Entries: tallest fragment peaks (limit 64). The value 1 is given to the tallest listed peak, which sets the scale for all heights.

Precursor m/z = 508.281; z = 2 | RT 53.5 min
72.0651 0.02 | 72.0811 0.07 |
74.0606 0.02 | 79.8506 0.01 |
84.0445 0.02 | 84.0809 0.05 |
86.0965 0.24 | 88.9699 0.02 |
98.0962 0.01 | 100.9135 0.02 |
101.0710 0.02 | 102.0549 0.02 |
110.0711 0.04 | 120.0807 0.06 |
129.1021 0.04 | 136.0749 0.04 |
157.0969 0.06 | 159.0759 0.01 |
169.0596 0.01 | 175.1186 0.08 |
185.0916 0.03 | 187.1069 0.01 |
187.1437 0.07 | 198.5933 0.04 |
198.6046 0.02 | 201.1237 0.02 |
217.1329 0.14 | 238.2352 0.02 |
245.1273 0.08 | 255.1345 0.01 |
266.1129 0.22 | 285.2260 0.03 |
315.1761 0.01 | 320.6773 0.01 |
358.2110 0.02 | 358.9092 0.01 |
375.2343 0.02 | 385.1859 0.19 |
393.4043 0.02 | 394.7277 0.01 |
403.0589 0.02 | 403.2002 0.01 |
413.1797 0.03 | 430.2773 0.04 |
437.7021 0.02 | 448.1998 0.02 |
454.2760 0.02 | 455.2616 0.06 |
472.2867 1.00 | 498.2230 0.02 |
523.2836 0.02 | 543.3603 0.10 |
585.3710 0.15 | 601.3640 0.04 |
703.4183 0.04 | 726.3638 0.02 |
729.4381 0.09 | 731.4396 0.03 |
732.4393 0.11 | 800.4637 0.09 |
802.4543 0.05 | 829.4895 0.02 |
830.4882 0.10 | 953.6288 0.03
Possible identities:
* EGPFIPSLR [99%]
Modifications: none
Chemical formula: C47H74N12O13
Theoretical neutral mass: 1014.5498 Da
Matched intensity: 61%
Backbone bonds with an ion: 6 of 8
Residues whose order the peaks leave open: E1-G2, S7-L8
Ions assigned:
72.0651 0.02 <?> | 72.0811 0.07 <?> |
74.0606 0.02 <?> | 79.8506 0.01 <?> |
84.0445 0.02 <imm E-H2O> | 84.0809 0.05 <?> |
86.0965 0.24 <imm L/I> | 88.9699 0.02 <?> |
98.0962 0.01 <?> | 100.9135 0.02 <?> |
101.0710 0.02 <?> | 102.0549 0.02 <a_1> |
110.0711 0.04 <?> | 120.0807 0.06 <imm F> |
129.1021 0.04 <?> | 136.0749 0.04 <?> |
157.0969 0.06 <internal PS-CO> | 159.0759 0.01 <a_2> |
169.0596 0.01 <b_2-H2O> | 175.1186 0.08 <y_1> |
185.0916 0.03 <internal PS> | 187.1069 0.01 <?> |
187.1437 0.07 <?> | 198.5933 0.04 <?> |
198.6046 0.02 <?> | 201.1237 0.02 <internal SL> |
217.1329 0.14 <internal PF-CO> | 238.2352 0.02 <?> |
245.1273 0.08 <internal PF> | 255.1345 0.01 <?> |
266.1129 0.22 <b_3-H2O> | 285.2260 0.03 <?> |
315.1761 0.01 <?> | 320.6773 0.01 <?> |
358.2110 0.02 <y_3-NH3> | 358.9092 0.01 <?> |
375.2343 0.02 <y_3> | 385.1859 0.19 <?> |
393.4043 0.02 <?> | 394.7277 0.01 <?> |
403.0589 0.02 <?> | 403.2002 0.01 <?> |
413.1797 0.03 <b_4-H2O> | 430.2773 0.04 <?> |
437.7021 0.02 <?> | 448.1998 0.02 <?> |
454.2760 0.02 <y_4-H2O> | 455.2616 0.06 <y_4-NH3> |
472.2867 1.00 <y_4> | 498.2230 0.02 <?> |
523.2836 0.02 <?> | 543.3603 0.10 <?> |
585.3710 0.15 <y_5> | 601.3640 0.04 <?> |
703.4183 0.04 <?> | 726.3638 0.02 <?> |
729.4381 0.09 <?> | 731.4396 0.03 <?> |
732.4393 0.11 <y_6> | 800.4637 0.09 <?> |
802.4543 0.05 <?> | 829.4895 0.02 <y_7> |
830.4882 0.10 <?> | 953.6288 0.03 <?>

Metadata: Species: Schistosoma mansoni. Digestion was done with trypsin. The spectra were recorded on Q Exactive HF.